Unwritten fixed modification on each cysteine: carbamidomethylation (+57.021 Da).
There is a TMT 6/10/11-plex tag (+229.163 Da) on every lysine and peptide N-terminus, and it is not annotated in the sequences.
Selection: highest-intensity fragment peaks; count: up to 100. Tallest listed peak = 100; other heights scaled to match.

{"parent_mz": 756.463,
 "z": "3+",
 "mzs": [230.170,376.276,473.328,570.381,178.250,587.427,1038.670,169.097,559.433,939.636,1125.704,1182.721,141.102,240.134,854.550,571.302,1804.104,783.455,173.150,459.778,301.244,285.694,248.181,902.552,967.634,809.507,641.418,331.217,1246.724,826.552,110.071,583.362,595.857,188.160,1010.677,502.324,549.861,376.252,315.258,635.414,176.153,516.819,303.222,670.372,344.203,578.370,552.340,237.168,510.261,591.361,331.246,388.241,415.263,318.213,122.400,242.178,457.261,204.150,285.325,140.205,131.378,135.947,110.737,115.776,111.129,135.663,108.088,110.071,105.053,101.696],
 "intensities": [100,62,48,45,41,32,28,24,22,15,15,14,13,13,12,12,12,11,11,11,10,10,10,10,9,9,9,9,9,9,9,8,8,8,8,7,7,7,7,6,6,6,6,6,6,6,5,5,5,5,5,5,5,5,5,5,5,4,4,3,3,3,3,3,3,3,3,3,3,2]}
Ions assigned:
mz,ion
376.276,y1
473.328,y2
237.168,y2^2
570.381,y3
285.694,y3^2
641.418,y4
809.507,y6
583.362,y10^2
587.427,b1
459.778,b4^2
1246.724,b8
783.455,y14-18^2
854.550,b4-64
967.634,b5-64
1038.670,b6-64
1125.704,b7-64
1182.721,b8-64
559.433,a1
240.134,int PAA
230.170,cleaved tag
Plausible peptides:
1) KPM[+15.9949]SLASGLVPAAPPK: very high
Modifications: oxidation on M3
Neutral mass: 2266.367 Da
Order not fixed by the main ion series: P2-S4, L5-A6, S7-G8, L9-V10, P11-A12

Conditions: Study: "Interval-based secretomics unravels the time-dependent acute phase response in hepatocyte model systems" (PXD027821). Sample from Homo sapiens. Experimental condition: material: secretome (cell culture supernatant). Peptides were generated by digestion with trypsin. Measured on Q Exactive.